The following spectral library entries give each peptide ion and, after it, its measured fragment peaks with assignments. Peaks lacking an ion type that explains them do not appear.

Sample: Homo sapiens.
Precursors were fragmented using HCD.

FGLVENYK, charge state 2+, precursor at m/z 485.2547
120.081 100 Imm-F
129.102 7 y1-H2O
130.086 4 y1-NH3
136.075 5 Imm-Y
147.113 6 y1
177.102 16 a2
185.164 9 int. LV-CO
201.123 2 int. VE-CO
205.096 26 b2
213.159 3 int. LV
226.081 2 int. EN-H2O
229.117 4 int. VE
244.092 4 int. EN
250.118 5 int. NY-CO
270.179 2 int. GLV
278.111 2 int. NY
292.164 3 y2-H2O
310.175 12 y2
318.180 9 b3
343.161 8 int. VEN
407.196 6 y3-NH3
424.217 18 y3
506.221 2 int. VENY
535.250 17 y4-H2O
553.260 24 y4
635.308 2 y5-NH3
652.328 36 y5
765.414 13 y6
805.413 1 y7-NH3
822.433 28 y7
Assignment confidence: 99%

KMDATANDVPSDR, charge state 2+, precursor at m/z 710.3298
101.108 10 a1
104.054 10 Imm-M
155.082 2 int. AT-H2O
158.092 2 y1-NH3
169.134 6 int. VP-CO
173.092 4 int. AT
175.119 63 y1
185.092 2 int. PS
197.129 4 int. VP
242.132 4 b2-H2O
243.116 5 b2-NH3
247.075 6 int. MD
260.142 9 b2
270.110 2 int. DAT-H2O
288.118 2 int. DAT
290.146 2 y2
300.119 2 int. PSD
301.117 2 int. AND
318.113 5 int. MDA
357.158 10 b3-H2O
358.144 6 b3-NH3
375.169 18 b3
377.178 2 y3
429.180 2 b4-NH3
446.210 7 b4
457.204 18 y4-NH3
474.231 71 y4
529.243 5 b5-H2O
547.255 4 b5
556.271 2 y5-NH3
573.300 100 y5
600.280 5 b6-H2O
618.294 5 b6
688.327 13 y6
802.371 23 y7
830.343 2 b8-NH3
847.362 16 b8
873.409 38 y8
946.429 8 b9
974.455 35 y9
1027.478 2 y10-H2O
1045.493 30 y10
1142.515 4 y11-H2O
1143.493 5 y11-NH3
1160.521 49 y11
1291.564 30 y12
Assignment confidence: 99%

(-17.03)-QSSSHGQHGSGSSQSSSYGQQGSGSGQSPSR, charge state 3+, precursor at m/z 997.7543
136.076 20 Imm-Y
359.203 28 y3
446.236 33 y4
482.200 12 a5
510.197 19 b5
567.220 11 b6
595.235 19 b13-H2O(2+)
631.316 15 y6
659.266 20 b14-H2O(2+)
668.267 14 b14(2+)
695.274 21 b7
702.784 12 b15-H2O(2+)
703.281 14 b15-NH3(2+)
718.352 12 y7
746.294 14 b16-H2O(2+)
775.370 35 y8
789.813 26 b17-H2O(2+)
804.343 11 a8
832.331 17 b8
862.401 25 y9
871.346 13 b9-H2O
919.423 100 y10
972.890 12 b20(2+)
1030.457 23 y11-NH3
1047.482 65 y11
1175.544 18 y12
1215.536 14 y13-NH3
1232.562 57 y13
1335.525 16 b14
1395.627 19 y14
1482.664 12 y15
1491.590 11 b16-H2O
1569.699 10 y16
1578.595 11 b17-H2O
1656.713 10 y17
Assignment confidence: 99%